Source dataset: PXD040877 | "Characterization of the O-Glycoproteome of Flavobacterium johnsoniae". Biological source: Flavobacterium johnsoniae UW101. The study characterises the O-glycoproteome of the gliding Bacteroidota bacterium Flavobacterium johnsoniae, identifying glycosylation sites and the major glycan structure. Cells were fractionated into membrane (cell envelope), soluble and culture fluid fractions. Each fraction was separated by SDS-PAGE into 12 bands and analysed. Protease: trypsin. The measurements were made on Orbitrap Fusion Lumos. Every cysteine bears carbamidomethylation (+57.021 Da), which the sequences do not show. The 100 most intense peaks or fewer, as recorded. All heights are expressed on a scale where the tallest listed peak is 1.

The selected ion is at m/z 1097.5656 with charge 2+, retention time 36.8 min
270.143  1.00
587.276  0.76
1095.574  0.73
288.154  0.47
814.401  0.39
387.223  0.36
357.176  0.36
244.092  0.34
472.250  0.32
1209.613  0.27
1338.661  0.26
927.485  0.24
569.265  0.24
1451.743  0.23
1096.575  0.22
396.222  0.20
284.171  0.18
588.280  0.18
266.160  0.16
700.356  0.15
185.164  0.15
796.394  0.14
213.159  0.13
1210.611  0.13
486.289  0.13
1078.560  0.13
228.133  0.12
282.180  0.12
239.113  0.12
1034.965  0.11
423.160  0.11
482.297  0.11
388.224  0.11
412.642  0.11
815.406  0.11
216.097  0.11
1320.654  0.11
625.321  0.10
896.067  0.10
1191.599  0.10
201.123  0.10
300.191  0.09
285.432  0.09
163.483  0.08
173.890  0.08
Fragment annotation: 284.171 [y2 +HK], 472.250 [y4 +ST], 587.276 [y5 +N(+0.98)], 700.356 [y6 +I], 814.401 [y7 +N], 927.485 [y8 +L], 1095.574 [y10 +PA], 1209.613 [y11 +N], 1338.661 [y12 +E], 1451.743 [y13 +I], 288.154 [b3 +SSI], 387.223 [b4 +V], 266.160 [y2-H2O], 569.265 [y5-H2O], 796.394 [y7-H2O], 1191.599 [y11-H2O], 1320.654 [y12-H2O], 270.143 [b3-H2O], 482.297 [b5-H2O], 185.164 [internal IV-CO], 201.123 [internal SI], 213.159 [internal IV], 216.097 [internal NE-CO], 228.133 [internal LN], 239.113 [internal TH], 244.092 [internal NE], 282.180 [internal PAL], 300.191 [internal SIV], 357.176 [internal LNE], 396.222 [internal NPAL], 388.224 [b4 13C], 588.280 [y5 13C], 815.406 [y7 13C], 1096.575 [y10 13C], 1210.611 [y11 13C]
Potential peptides:
#1 SSIVLNEIENPALNIN(+0.98)STHK, 98%
Mods: deamidation on N16; Formula: C94H156N26O34; Calculated mass: 2193.1277 Da; Precursor mass error: -5.0 ppm; Cleavages seen: 12 of 19; Source protein: Gasdermin bGSDM (Fjoh_1824, A5FIW4); Species: Flavobacterium johnsoniae; Observed mass: 2193.117 Da; Order taken from the database: S1-I3, L5-E7, P11-A12, S17-T18, H19-K20